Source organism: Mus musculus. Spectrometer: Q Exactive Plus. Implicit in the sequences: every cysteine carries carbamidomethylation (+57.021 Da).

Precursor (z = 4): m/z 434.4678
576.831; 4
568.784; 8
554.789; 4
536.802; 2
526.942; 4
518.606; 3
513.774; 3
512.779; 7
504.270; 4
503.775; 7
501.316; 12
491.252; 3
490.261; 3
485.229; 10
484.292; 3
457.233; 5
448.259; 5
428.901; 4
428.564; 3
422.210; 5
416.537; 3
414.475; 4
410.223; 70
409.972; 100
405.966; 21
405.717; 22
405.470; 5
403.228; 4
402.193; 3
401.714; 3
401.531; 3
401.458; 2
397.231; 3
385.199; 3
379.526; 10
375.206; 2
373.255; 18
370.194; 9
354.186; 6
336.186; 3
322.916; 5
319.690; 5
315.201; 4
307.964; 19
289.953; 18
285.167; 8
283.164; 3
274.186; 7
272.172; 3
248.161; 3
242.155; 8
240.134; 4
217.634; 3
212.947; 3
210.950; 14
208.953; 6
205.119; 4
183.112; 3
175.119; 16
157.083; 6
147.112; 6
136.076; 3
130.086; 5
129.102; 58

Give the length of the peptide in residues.
13 residues in total.

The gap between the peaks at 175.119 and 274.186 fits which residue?
The interval measures 99.067 and matches valine (V), residue mass 99.068.

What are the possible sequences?
RQS[+79.9663]MKEKEHQVVR
ID confidence: 0.99

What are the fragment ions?
175.119: y1
274.186: y2
285.167: b2
319.690: y5++
354.186: b3-H3PO4
373.255: y3
375.206: y6-H2O++
409.972: prec-H3PO4++++
410.223: prec-H3PO4++++ iso1
428.564: y10+++
428.901: y10+++ iso1
448.259: y7++
484.292: y4-NH3
485.229: b4-H3PO4
501.316: y4
503.775: y8-H2O++
504.270: y8-NH3++
512.779: y8++
568.784: b9-H3PO4++
576.831: y9++